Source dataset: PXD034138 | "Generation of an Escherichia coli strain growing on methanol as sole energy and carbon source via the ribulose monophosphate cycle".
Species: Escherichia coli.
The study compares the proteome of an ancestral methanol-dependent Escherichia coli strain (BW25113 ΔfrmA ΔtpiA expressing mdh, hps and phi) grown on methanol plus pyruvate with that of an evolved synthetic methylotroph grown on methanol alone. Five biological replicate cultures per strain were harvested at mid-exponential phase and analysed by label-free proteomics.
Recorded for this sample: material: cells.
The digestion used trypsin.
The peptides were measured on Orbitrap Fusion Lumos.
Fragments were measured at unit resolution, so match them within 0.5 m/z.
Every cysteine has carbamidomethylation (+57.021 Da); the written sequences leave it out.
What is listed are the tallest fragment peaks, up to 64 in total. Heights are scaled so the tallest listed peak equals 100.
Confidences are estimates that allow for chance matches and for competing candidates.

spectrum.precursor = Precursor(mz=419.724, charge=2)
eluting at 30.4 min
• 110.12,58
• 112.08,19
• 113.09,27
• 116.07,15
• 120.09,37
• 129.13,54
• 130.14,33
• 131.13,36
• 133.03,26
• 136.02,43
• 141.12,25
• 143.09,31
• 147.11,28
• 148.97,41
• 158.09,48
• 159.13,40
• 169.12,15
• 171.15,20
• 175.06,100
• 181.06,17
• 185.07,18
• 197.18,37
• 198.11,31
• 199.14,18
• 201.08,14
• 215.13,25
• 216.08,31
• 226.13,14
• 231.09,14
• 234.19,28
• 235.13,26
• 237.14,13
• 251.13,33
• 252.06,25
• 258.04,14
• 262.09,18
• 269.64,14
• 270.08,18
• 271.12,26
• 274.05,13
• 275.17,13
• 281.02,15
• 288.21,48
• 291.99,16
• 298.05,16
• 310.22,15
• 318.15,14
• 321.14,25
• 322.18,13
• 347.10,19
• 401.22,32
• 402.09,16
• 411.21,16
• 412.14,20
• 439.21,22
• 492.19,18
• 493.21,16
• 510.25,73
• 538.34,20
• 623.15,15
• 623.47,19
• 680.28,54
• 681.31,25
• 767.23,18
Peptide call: ASGLATYR
How sure: 0.99
Mods: none; Theoretical neutral mass: 837.4345 Da; Matched intensity: 28%; Residues whose order the peaks leave open: A1-S2, T6-Y7
What each peak is:
• 110.12,58 (?)
• 112.08,19 (?)
• 113.09,27 (?)
• 116.07,15 (?)
• 120.09,37 (?)
• 129.13,54 (?)
• 130.14,33 (?)
• 131.13,36 (a2)
• 133.03,26 (?)
• 136.02,43 (immonium Y)
• 141.12,25 (b2-H2O)
• 143.09,31 (?)
• 147.11,28 (?)
• 148.97,41 (?)
• 158.09,48 (?)
• 159.13,40 (?)
• 169.12,15 (?)
• 171.15,20 (?)
• 175.06,100 (y1)
• 181.06,17 (?)
• 185.07,18 (?)
• 197.18,37 (?)
• 198.11,31 (?)
• 199.14,18 (?)
• 201.08,14 (?)
• 215.13,25 (?)
• 216.08,31 (b3)
• 226.13,14 (?)
• 231.09,14 (?)
• 234.19,28 (?)
• 235.13,26 (?)
• 237.14,13 (?)
• 251.13,33 (?)
• 252.06,25 (?)
• 258.04,14 (?)
• 262.09,18 (?)
• 269.64,14 (?)
• 270.08,18 (?)
• 271.12,26 (?)
• 274.05,13 (?)
• 275.17,13 (?)
• 281.02,15 (?)
• 288.21,48 (?)
• 291.99,16 (?)
• 298.05,16 (?)
• 310.22,15 (?)
• 318.15,14 (?)
• 321.14,25 (y2-NH3)
• 322.18,13 (?)
• 347.10,19 (?)
• 401.22,32 (?)
• 402.09,16 (?)
• 411.21,16 (?)
• 412.14,20 (?)
• 439.21,22 (y3)
• 492.19,18 (y4-H2O)
• 493.21,16 (?)
• 510.25,73 (y4)
• 538.34,20 (?)
• 623.15,15 (?)
• 623.47,19 (y5)
• 680.28,54 (y6)
• 681.31,25 (y6 iso1)
• 767.23,18 (?)